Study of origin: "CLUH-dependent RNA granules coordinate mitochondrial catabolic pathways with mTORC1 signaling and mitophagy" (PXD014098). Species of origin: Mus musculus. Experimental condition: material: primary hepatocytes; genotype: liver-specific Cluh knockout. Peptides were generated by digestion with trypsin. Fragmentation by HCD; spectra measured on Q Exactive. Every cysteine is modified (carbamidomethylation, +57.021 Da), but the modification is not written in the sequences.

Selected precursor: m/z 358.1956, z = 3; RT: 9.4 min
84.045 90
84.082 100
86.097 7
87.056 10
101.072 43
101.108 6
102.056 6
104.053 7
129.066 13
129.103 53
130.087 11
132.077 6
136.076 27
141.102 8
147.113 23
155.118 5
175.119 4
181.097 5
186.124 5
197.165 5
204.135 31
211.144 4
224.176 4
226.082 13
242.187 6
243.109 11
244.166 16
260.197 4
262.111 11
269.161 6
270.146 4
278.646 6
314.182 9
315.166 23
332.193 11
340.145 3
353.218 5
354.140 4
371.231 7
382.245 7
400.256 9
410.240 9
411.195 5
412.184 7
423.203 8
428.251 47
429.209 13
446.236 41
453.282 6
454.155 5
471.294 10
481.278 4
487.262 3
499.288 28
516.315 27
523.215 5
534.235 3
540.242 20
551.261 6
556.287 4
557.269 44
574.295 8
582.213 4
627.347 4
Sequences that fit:
* KIEGAQNQGK	confident
Formula: C44H77N15O16
Theoretical neutral mass: 1071.5673 Da
Mass error: -2.1 ppm
Share of listed intensity explained: 71%
Organism: Mus musculus
Residues whose order the peaks leave open: K1-I2
Assignments:
* 84.045 = immonium E-H2O
* 84.082 = immonium K-NH3
* 86.097 = immonium L/I
* 87.056 = immonium N
* 101.072 = immonium Q
* 101.108 = a1
* 102.056 = immonium E
* 129.103 = y1-H2O
* 130.087 = y1-NH3
* 147.113 = y1
* 186.124 = y2-H2O
* 204.135 = y2
* 224.176 = b2-H2O
* 242.187 = b2
* 314.182 = y3-H2O
* 315.166 = y3-NH3
* 332.193 = y3
* 353.218 = b3-H2O
* 371.231 = b3
* 400.256 = a4
* 410.240 = b4-H2O
* 428.251 = b4
* 429.209 = y4-NH3
* 446.236 = y4
* 471.294 = a5
* 481.278 = b5-H2O
* 499.288 = b5
* 557.269 = y5-NH3
* 574.295 = y5
* 627.347 = b6